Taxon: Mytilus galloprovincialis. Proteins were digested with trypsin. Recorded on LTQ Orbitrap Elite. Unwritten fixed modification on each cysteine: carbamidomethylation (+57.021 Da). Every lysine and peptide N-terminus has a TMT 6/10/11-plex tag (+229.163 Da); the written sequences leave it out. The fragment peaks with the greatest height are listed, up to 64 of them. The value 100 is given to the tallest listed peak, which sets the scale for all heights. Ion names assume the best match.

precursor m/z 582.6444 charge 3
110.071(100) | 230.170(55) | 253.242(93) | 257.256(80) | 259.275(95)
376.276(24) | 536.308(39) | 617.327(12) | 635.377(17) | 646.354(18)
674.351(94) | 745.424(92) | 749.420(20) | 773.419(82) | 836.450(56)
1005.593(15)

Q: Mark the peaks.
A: 110.07 immonium H, 230.17 tag ion, 376.28 y1, 536.31 y2, 617.33 b4, 635.38 y3, 646.35 a5, 674.35 b5, 745.42 a6, 749.42 y4, 773.42 b6, 836.45 y5

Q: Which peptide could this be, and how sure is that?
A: GLCGGVHSNVCK (confidence 0.99)

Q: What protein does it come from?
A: ATP synthase subunit gamma (MGAL_10B006323, A0A8B6FRX0), residues 98 to 109 (shared; other genes: 2).

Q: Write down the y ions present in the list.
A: y1, y2, y3, y4 and y5.

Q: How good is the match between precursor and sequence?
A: Theoretical m/z = 582.6446, thus error = -0.3 ppm.

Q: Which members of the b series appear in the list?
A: b4, b5 and b6.